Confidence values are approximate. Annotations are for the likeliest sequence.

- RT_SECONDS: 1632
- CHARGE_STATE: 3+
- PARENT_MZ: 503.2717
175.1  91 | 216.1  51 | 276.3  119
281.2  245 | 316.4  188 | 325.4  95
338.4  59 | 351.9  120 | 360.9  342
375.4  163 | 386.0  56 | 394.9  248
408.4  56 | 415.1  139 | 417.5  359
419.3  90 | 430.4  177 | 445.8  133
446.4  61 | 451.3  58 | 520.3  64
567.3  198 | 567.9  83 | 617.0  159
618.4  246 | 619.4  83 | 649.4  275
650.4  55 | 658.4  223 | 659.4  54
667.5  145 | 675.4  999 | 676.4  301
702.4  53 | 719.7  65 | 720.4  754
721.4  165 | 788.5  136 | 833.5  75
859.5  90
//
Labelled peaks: y1 +R at 175.1; y2 +T at 276.3; y3 +V at 375.4; y5 +NE at 618.4; y6 +G at 675.4; y6^2+ at 338.4; y7 +I at 788.5; y7^2+ at 394.9; y8 +A at 859.5; y8^2+ at 430.4; b1 +[iTRAQ8plex]-N at 419.3; b2 +T at 520.3; b3 +E at 649.4; b3^2+ at 325.4; b4 +A at 720.4; b4^2+ at 360.9; b5 +I at 833.5; b5^2+ at 417.5; b6^2+ +G at 445.8; b8^2+ +NE at 567.3; b9^2+ +V at 617.0; b10^2+ +T at 667.5; b4-18 at 702.4; b5-18^2+ at 408.4; b10-18^2+ or y6-17 at 658.4; y5 isotope at 619.4; b3 isotope at 650.4; y6 isotope at 676.4; b4 isotope at 721.4
Putative peptide: [iTRAQ8plex]-NTEAIGNEVTR (0.99)
Modified residues: an iTRAQ 8-plex tag on the N-terminus | Bonds covered: 9 of 10 | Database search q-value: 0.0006 | Observed mass: 1506.793 Da

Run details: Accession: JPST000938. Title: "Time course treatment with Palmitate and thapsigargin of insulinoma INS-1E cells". Source species: Rattus rattus. Recorded for this sample: material: INS-1E insulinoma cells; strain: INS-1E. The digestion used trypsin. Spectra from LTQ Orbitrap Velos, fragmentation method CID. Fragment masses are of low resolution, good to about 0.5 m/z.